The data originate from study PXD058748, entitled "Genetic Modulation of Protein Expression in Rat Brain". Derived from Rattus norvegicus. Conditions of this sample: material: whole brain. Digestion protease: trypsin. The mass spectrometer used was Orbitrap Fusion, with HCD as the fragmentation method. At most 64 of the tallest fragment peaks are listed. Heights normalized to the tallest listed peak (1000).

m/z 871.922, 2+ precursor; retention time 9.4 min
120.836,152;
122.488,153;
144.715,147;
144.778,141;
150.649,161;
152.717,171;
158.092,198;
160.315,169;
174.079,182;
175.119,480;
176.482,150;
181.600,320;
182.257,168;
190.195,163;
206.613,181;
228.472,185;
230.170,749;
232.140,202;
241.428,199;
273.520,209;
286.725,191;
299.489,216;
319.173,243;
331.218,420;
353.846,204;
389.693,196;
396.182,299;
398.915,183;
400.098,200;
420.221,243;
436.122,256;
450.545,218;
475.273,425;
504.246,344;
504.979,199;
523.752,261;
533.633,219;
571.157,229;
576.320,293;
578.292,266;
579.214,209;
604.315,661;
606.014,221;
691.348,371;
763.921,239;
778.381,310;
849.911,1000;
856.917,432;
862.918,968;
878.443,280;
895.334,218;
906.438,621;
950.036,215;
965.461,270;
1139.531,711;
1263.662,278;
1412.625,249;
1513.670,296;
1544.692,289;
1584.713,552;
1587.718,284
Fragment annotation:
  175.119 y1
  232.140 y2
  319.173 y3
  420.221 y4
  578.292 y6
  965.461 y10
  1139.531 y12
  1412.625 y15
  331.218 b1
  475.273 b3
  604.315 b4
  691.348 b5
  778.381 b6
  906.438 b7
  158.092 y1-NH3
  576.320 a4
  878.443 a7
  862.918 p-H2O^2
  230.170 intact tag
Best hit: (tmt)-TGSESSQTGTSATSGR
Certainty: confident, 99%
Mods: a TMT 6/10/11-plex tag on the N-terminus
Formula: C64[13C]4H116N21[15N]O31
Calculated monoisotopic mass: 1741.8281 Da
Backbone bonds with an ion: 11 of 15